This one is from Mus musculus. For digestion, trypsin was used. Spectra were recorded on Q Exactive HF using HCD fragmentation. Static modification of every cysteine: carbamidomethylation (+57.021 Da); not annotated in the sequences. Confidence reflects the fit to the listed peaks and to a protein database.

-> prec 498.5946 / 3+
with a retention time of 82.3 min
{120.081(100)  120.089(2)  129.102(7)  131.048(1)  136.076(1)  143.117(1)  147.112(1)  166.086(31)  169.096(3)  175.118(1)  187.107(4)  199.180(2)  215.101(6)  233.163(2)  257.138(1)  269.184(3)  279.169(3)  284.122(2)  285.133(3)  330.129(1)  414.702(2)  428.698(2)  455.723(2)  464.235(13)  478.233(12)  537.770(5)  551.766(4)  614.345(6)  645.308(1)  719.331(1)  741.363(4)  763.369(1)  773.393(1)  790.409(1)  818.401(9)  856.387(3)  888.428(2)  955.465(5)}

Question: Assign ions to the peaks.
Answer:
ion	m/z
imm(F)	120.081
y1	166.086
b8^2+	478.233
b7	818.401
b2	215.101
b8	955.465
a2	187.107
b9^2+	551.766
int FH	285.133
y2	279.169
int FH-CO	257.138
a7	790.409
b3	330.129

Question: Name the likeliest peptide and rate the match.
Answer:
- VDDKVNFHFILF, 99%

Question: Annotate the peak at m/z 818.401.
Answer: The ion at m/z 818.401 is b7, corresponding to the first 7 residues (VDDKVNF), charge 1+.

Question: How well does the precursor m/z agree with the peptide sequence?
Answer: The calculated value is m/z 498.5978, and the resulting error is -6.3 ppm.

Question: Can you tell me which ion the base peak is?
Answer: m/z 120.081, ion imm(F), the immonium ion of phenylalanine.